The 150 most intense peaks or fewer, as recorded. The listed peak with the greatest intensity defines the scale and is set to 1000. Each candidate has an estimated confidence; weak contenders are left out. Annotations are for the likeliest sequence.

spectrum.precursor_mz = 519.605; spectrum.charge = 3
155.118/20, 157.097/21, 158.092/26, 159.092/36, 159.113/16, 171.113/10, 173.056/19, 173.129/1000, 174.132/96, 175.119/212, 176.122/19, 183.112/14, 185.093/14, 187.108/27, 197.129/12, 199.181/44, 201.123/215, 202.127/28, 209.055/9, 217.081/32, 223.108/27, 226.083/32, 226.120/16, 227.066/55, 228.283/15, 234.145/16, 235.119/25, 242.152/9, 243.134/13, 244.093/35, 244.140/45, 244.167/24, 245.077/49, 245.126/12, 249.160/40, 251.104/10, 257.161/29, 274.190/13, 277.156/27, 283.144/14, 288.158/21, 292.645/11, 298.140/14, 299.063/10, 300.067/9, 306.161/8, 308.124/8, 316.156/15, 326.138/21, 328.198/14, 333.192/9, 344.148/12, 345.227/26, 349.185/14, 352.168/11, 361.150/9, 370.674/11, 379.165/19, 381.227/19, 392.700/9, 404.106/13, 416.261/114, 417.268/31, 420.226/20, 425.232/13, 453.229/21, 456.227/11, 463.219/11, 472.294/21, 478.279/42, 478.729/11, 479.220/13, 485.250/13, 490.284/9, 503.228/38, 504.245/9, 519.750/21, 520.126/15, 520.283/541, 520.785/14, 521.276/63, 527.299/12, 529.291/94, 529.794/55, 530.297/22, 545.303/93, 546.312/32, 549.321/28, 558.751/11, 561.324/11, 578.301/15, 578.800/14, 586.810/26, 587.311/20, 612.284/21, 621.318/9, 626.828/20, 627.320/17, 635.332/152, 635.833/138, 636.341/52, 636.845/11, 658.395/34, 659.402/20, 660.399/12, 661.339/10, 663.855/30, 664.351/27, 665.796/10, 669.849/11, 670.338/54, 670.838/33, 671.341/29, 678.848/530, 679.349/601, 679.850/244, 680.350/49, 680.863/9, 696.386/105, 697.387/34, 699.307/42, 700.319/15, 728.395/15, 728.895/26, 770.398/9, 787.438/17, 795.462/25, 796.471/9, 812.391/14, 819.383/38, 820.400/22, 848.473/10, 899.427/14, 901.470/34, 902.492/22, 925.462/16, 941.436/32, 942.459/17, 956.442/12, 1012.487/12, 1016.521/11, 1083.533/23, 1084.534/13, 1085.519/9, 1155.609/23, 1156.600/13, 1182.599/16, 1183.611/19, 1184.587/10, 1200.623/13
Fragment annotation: 173.129 a2, 679.349 y12^2+ 13C, 678.848 y12^2+, 679.850 y12^2+ 13C2, 201.123 b2, 175.119 y1, 635.332 y11^2+, 635.833 y11^2+ 13C, 416.261 y4, 174.132 a2 13C, 529.291 y9^2+, 545.303 y5, 529.794 y9^2+ 13C, 670.338 y12-NH3^2+, 636.341 y11^2+ 13C2, 680.350 y12^2+ 13C3, 244.093 internal NE, 901.470 y8, 658.395 y6, 670.838 y12-NH3^2+ 13C, 226.083 internal NE-H2O, 417.268 y4 13C, 257.161 y2-NH3, 671.341 y12-NH3^2+ 13C2, 202.127 b2 13C, 187.108 internal VS, 158.092 y1-NH3, 728.895 y13^2+ 13C, 586.810 y10^2+, 345.227 y3, 530.297 y9^2+ 13C2, 157.097 internal SP-CO, 288.158 b3, 659.402 y6 13C, 587.311 y10^2+ 13C, 626.828 y11-NH3^2+, 176.122 y1 13C, 787.438 y7, 159.113 internal VS-CO, 578.301 y10-NH3^2+, 728.395 y13^2+, 328.198 y3-NH3, 899.427 b8, 183.112 b2-H2O, 185.093 internal SP, 578.800 y10-NH3^2+ 13C, 243.134 internal EL, 274.190 y2, 1012.487 b9, 527.299 y5-H2O, 669.849 y12-H2O^2+, 636.845 y11^2+ 13C3, 171.113 internal AV, 242.152 internal AAV, 770.398 y7-NH3
Proposed sequence: TVSPDRNELEAAVR (99%)
Chemical formula: C64H109N21O24
Monoisotopic mass: 1555.7954 Da
Intensity explained: 65%
Bonds covered: 13 of 13

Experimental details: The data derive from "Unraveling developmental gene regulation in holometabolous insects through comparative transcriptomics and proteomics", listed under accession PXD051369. This sample is of Bombyx mori origin. Sample conditions: material: whole animal; time: egg, freshly laid (white); stage: egg. Proteolytic enzyme: trypsin. Acquisition details: instrument Orbitrap Exploris 480, fragmentation HCD.